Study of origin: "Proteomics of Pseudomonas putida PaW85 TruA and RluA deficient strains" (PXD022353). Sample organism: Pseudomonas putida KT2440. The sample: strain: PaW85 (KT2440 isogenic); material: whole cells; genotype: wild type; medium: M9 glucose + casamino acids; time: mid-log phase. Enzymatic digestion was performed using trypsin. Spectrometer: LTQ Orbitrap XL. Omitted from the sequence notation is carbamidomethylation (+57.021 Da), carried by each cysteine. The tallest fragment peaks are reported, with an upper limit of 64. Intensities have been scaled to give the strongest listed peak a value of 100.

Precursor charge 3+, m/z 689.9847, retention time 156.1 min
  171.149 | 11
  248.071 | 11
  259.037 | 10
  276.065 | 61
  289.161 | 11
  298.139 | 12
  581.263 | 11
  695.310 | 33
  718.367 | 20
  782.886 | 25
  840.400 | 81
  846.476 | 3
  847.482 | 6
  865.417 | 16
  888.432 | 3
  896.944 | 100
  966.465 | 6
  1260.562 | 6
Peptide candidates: {"DCLDELRAETGINYENR": "high, 99%"}
Modified residues: only the fixed ones
Error: -0.2 ppm
Explained intensity: 90%
Protein match: D-amino acid dehydrogenase 2 (dadA2, Q88CB1)
Position in protein: 117-133
Organism: Pseudomonas putida
Precursor neutral mass: 2066.932 Da
Residues whose order the peaks leave open: D1-C2, L6-E9, Y14-E15, N16-R17
Annotation: 248.071 is a2; 276.065 is b2; 289.161 is y2; 581.263 is y4; 695.310 is y5; 718.367 is y12^2; 782.886 is y13^2; 840.400 is y14^2; 865.417 is y7; 888.432 is y15-NH3^2; 896.944 is y15^2; 966.465 is y8; 1260.562 is b11